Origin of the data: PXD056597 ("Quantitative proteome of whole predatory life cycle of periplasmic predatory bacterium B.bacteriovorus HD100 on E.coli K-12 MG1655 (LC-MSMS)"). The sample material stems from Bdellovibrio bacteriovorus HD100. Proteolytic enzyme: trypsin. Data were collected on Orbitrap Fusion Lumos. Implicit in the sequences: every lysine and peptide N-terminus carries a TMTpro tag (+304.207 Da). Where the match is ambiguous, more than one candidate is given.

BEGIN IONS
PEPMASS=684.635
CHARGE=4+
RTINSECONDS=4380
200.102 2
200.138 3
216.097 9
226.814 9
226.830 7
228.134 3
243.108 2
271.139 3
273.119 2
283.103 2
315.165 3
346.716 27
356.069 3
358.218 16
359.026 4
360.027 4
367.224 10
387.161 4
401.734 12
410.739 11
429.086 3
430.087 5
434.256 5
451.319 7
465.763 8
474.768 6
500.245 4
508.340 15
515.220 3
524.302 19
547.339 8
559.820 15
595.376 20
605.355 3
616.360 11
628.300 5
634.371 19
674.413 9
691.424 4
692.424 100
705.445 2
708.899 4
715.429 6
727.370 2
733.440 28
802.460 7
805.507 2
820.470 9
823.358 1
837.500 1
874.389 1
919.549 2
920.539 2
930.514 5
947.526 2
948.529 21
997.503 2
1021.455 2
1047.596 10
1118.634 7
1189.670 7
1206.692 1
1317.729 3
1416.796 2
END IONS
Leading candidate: EISVSQVAAQVGASGQNIPSGK 0.99
Mods: only the fixed ones
Elemental formula: C105[13C]14H201N29[15N]4O39
Calculated mass: 2734.5111 Da
Share of listed intensity explained: 72%
Bonds covered: 18 of 21
Protein match: Efflux transporter (nolG, Q6MIU0)
Organism: Bdellovibrio bacteriovorus
Observed mass: 2734.511 Da
Order taken from the database: G12-G15
Labelled peaks:
  200.102 internal AQ
  200.138 internal QV-CO
  216.097 internal SQ
  228.134 internal QV
  243.108 internal QN
  271.139 internal AAQ
  273.119 internal SGQ
  315.165 internal VSQ
  346.716 y4++
  387.161 internal SGQN
  434.256 b1+
  451.319 y1+
  508.340 y2+
  524.302 y7++
  547.339 b2+
  595.376 y3+
  616.360 b3-H2O+
  634.371 b3+
  674.413 y4-H2O+
  692.424 y4+
  705.445 a4+
  715.429 b4-H2O+
  733.440 b4+
  802.460 b5-H2O+
  805.507 y5+
  820.470 b5+
  919.549 y6+
  920.539 a6+
  930.514 b6-H2O+
  948.529 b6+
  1047.596 b7+
  1118.634 b8+
  1189.670 b9+
  1317.729 b10+
  1416.796 b11+